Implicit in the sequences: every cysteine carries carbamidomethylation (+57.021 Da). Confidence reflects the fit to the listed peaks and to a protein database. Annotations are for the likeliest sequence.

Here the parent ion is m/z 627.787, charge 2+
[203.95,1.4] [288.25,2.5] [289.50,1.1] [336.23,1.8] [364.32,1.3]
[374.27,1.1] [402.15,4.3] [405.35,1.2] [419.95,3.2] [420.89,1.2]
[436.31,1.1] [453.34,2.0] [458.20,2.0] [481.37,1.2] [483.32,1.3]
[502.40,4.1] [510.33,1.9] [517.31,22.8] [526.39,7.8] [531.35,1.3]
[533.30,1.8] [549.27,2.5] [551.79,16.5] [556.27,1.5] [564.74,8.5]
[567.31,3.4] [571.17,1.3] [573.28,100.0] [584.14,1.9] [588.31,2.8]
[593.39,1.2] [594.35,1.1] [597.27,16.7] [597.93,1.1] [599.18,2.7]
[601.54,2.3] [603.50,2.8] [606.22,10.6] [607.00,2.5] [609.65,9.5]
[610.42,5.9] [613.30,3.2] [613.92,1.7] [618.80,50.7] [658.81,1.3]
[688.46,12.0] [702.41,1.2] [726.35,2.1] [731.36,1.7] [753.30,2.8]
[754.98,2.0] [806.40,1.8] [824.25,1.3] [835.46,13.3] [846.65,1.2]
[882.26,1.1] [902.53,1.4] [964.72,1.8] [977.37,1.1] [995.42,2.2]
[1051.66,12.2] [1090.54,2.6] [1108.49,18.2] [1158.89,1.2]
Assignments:
  502.40 y(4)
  688.46 y(6) +GE
  835.46 y(7) +F
  1051.66 y(9) +SE
  526.39 y(9)^2+
  567.31 b(4)
  753.30 b(6) +GE
  995.42 b(8) +EL
  1108.49 b(9) +I
  613.30 y(5)-18
  517.31 y(9)-18^2+
  402.15 b(3)-18
  549.27 b(4)-18
  606.22 b(5)-18
  1090.54 b(9)-18
  618.80 p-18^2+
Putative IDs:
1) (+43.01)-CSEFGEELIK, 0.90
Modified residues: carbamylation on the N-terminus | Formula: C53H83N13O20S | Matched intensity: 43% | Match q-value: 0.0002 | Species: Bacillus subtilis | Order taken from the database: S2-E3, G5-E6, E7-L8

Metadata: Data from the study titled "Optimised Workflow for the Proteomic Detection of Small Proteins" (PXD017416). The sample comes from Bacillus subtilis subsp. subtilis str. 168. The protease used was trypsin. Spectra were acquired by CID fragmentation. Fragment masses are of low resolution, good to about 0.5 m/z.